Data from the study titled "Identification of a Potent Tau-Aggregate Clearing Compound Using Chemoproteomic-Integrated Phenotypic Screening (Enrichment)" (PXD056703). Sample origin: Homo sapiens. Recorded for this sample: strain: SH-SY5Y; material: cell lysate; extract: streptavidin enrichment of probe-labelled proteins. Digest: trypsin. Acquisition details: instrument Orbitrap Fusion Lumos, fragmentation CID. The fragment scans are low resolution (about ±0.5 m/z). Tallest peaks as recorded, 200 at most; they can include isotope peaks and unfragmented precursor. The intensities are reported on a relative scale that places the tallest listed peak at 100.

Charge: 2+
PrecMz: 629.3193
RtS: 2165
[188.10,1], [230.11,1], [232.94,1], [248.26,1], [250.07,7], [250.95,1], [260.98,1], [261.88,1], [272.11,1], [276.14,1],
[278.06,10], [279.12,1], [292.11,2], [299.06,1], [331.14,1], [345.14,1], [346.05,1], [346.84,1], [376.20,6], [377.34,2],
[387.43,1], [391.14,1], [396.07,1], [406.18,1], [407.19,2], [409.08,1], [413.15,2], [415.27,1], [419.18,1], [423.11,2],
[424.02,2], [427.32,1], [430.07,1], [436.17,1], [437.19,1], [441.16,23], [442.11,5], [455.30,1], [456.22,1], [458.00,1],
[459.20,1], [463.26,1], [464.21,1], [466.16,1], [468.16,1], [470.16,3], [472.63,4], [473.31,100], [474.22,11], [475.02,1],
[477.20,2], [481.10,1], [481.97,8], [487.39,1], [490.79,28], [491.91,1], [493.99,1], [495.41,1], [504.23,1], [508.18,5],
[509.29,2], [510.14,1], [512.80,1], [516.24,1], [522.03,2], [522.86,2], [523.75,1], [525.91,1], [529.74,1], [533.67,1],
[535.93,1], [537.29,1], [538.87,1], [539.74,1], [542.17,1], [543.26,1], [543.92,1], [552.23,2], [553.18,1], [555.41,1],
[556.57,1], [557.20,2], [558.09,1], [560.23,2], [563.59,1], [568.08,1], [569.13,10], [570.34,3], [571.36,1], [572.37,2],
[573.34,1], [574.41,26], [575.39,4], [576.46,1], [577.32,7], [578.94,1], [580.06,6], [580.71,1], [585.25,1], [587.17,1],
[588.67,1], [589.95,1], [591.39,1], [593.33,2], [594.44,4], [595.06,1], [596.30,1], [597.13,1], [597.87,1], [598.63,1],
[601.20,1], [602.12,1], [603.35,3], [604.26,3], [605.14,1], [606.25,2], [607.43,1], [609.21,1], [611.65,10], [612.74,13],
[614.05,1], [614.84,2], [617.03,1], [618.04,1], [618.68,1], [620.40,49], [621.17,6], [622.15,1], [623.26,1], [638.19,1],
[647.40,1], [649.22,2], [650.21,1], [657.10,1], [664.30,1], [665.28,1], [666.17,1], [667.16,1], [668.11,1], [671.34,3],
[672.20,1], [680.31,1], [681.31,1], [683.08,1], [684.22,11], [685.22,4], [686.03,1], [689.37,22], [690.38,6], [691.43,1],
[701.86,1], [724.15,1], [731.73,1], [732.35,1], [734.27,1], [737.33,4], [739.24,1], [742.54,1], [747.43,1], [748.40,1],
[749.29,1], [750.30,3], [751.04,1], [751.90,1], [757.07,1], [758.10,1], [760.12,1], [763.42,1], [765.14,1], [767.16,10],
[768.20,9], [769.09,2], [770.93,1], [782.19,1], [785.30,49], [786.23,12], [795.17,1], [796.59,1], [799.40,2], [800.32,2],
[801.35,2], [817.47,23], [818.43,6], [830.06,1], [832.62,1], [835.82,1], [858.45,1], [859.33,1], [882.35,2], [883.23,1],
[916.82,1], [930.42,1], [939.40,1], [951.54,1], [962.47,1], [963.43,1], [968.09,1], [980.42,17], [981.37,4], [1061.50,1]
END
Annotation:
250.07  a_2
278.06  b_2
376.20  y_1
377.34  y_1 isotope
423.11  b_3-18
441.16  b_3
442.11  b_3 isotope
473.31  y_2
474.22  y_2 isotope
481.97  y_6-18^2
490.79  y_6^2
569.13  b_4
572.37  y_7^2
574.41  y_3
575.39  y_3 isotope
620.40  prec-18^2
671.34  y_4-18
672.20  y_4-18 isotope
684.22  b_5
685.22  b_5 isotope
689.37  y_4
690.38  y_4 isotope
785.30  b_6
786.23  b_6 isotope
799.40  y_5-18
817.47  y_5
818.43  y_5 isotope
882.35  b_7
883.23  b_7 isotope
980.42  y_6
981.37  y_6 isotope
Interpretation: NYYQDTPK[TMT6plex] (0.99)
Mods: a TMT 6/10/11-plex tag on K8
Chemical formula: C54[13C]4H85N12[15N]O18
Backbone bonds with an ion: 7 of 7
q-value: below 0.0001
Protein: Nucleolar protein 16 (NOP16, Q9Y3C1)
Protein's organism: Homo sapiens
Residues the ladder does not order: none